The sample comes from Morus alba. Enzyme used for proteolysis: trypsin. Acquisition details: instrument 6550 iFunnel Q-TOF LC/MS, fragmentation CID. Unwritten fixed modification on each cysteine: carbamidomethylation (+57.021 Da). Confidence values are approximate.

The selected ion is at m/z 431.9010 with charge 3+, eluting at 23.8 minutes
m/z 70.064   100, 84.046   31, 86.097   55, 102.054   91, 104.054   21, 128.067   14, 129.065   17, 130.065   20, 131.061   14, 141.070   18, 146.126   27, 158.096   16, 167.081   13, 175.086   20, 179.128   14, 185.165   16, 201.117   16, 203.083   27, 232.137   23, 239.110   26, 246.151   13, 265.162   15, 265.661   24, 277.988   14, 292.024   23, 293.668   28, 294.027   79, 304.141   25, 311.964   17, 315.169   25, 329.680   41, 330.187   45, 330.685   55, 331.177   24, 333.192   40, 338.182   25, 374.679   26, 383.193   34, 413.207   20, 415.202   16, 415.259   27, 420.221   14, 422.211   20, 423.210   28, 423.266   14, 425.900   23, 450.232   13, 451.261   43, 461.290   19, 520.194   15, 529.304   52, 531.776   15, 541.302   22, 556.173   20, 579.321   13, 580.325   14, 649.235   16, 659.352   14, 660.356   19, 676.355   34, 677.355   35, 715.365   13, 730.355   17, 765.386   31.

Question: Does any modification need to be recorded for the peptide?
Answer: No modification to report.

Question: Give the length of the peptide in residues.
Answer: Its length is 12 residues.

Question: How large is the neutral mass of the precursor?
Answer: 1292.681 Da, the result of (m/z minus 1.00728) times 3.

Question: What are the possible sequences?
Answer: THVLQEGPVTGR
Match probability: 98%

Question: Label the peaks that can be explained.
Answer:
imm. P 70.06
imm. L/I 86.10
imm. E 102.05
y2+ 232.14
b2+ 239.11
y5++ 265.16
y6++ 293.67
y3-H2O+ 315.17
y3+ 333.19
b3+ 338.18
b7-NH3++ 374.68
b7++ 383.19
y8-H2O++ 413.21
y8++ 422.21
b8-NH3++ 423.21
a4+ 423.27
prec-H2O+++ 425.90
b4+ 451.26
y5+ 529.30
b10++ 531.78
b5+ 579.32
y7+ 715.37
b7+ 765.39